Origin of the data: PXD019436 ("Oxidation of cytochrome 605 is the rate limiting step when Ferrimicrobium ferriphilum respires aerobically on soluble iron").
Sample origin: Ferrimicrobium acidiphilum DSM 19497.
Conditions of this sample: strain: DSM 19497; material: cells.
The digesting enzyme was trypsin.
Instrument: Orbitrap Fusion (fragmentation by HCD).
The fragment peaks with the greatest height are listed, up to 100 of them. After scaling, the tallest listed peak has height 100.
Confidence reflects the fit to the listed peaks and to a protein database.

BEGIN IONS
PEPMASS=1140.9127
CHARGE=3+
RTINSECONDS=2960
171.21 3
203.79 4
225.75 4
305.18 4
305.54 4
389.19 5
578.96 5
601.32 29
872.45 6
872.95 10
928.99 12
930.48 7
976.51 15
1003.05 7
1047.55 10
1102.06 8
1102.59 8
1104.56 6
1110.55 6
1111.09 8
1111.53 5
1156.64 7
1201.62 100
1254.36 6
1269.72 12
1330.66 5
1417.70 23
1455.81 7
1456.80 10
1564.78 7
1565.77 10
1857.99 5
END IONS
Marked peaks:
| m/z | ion |
|---|---|
| 976.51 | y10 |
| 1047.55 | y11 |
| 1104.56 | y12 |
| 1201.62 | y13 |
| 601.32 | y13 2+ |
| 1330.66 | y14 |
| 1417.70 | y15 |
| 1564.78 | y16 |
| 1156.64 | b10 |
| 1269.72 | b11 |
| 1455.81 | b12 |
| 872.45 | b14 2+ |
| 928.99 | b15 2+ |
| 1110.55 | b18 2+ |
| 1102.06 | b18-NH3 2+ |
| 872.95 | b14 2+ isotope |
| 1456.80 | b12 isotope |
| 1565.77 | y16 isotope |
Candidate: LLRPLFTGEEIWC(cam)QLFSEPGAGSDVASLATR [highly likely, 90%]
Formula: C153H238N40O47S | Calculated monoisotopic mass: 3419.7184 Da | Matched intensity: 79% | Bond coverage: 11 of 30 | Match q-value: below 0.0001